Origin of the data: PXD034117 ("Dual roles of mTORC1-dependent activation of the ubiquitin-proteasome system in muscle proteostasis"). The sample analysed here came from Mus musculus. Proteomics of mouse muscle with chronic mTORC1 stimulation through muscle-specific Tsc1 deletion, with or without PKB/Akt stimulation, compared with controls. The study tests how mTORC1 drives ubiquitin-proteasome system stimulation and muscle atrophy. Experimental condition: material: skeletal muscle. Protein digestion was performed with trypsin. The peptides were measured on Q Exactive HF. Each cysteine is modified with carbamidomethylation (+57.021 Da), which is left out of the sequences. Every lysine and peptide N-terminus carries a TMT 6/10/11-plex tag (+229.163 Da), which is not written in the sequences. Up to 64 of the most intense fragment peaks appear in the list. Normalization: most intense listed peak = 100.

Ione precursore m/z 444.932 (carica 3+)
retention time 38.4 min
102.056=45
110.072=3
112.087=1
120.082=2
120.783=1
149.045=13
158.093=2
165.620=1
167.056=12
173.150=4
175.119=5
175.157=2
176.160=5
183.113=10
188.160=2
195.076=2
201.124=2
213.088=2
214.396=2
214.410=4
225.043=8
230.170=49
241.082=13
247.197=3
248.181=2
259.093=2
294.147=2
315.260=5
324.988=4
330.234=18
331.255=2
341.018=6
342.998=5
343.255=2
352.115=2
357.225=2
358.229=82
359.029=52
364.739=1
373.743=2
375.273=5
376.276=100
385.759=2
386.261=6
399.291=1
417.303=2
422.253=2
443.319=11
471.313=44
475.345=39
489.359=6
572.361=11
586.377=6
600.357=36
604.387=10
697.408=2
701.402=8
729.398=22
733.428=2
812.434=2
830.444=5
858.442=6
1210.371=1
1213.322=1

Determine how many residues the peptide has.
It contains 7 residues.

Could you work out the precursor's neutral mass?
1331.774 Da. Working: subtract the proton mass 1.00728 from the m/z, then multiply by 3.

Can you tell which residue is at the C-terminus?
K, that is, lysine.

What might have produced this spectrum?
QLEEEVK [very strong]

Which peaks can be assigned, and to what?
102.056  immonium E
230.170  intact tag
241.082  internal EE-H2O
259.093  internal EE
330.234  a1
358.229  b1
376.276  y1
443.319  a2
471.313  b2
475.345  y2
572.361  a3
586.377  y3-H2O
600.357  b3
604.387  y3
701.402  a4
729.398  b4
733.428  y4
830.444  a5
858.442  b5